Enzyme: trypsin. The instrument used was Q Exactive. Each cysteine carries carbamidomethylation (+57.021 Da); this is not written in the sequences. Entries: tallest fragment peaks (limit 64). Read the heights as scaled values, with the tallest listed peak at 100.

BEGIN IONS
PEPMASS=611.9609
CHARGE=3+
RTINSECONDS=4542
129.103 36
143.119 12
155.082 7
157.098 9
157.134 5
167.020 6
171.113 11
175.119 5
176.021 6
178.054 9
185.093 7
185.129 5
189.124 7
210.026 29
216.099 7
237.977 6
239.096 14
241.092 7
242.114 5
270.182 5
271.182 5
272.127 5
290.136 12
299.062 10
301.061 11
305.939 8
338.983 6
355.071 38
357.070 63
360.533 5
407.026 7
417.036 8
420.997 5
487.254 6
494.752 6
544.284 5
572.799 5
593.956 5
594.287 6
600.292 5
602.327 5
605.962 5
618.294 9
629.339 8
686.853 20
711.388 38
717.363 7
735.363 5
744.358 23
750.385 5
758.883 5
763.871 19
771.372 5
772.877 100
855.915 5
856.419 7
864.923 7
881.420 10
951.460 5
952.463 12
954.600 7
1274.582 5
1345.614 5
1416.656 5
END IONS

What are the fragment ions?
y3 +PSS at 290.136 | b5 at 487.254 | b6 +M at 618.294 | b7 +V at 717.363 | b9 2+ +DR at 494.752 | b10 2+ +V at 544.284 | b11 2+ +G at 572.799 | b12 2+ +L at 629.339 | b13 2+ +D at 686.853 | b14 2+ +D at 744.358 | b15 2+ +G at 772.877 | b17 2+ +PS at 864.923 | y3-H2O at 272.127 | b14-H2O 2+ at 735.363 | b15-H2O 2+ at 763.871 | b17-H2O 2+ at 855.915 | precursor-H2O 3+ at 605.962 | int(GPS) at 242.114 | int(VGL) at 270.182 | b17-H2O 2+ iso1 at 856.419

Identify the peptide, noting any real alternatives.
KAASEMVDRVGLDDGPSS (very high, 99%)